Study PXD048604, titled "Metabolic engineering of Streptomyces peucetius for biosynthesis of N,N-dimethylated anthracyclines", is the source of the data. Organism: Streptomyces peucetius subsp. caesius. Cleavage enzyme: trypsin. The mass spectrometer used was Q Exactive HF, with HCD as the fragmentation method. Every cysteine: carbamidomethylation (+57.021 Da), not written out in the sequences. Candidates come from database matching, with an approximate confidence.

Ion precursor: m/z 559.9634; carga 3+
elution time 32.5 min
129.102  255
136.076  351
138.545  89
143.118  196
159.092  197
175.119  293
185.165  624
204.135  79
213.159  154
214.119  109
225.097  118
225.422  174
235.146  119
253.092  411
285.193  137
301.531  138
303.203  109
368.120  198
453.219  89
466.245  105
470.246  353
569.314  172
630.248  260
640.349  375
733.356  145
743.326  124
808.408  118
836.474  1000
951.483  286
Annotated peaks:
175.119 y1 +R
470.246 y4 +AHS
569.314 y5 +V
640.349 y6 +A
836.474 y8 +PV
733.356 y13++
213.159 b2 +VL
453.219 y4-NH3
185.165 a2
225.097 internal HS
253.092 internal DH
368.120 internal DHD
136.076 imm Y
Peptide candidates:
* VLYVDHDPVAVAHSR | firm
Elemental formula: C75H116N22O22
Monoisotopic mass: 1676.8635 Da
Precursor error: +2.9 ppm
Bond coverage: 6 of 14
Taxon: Streptomyces peucetius
Observed mass: 1676.868 Da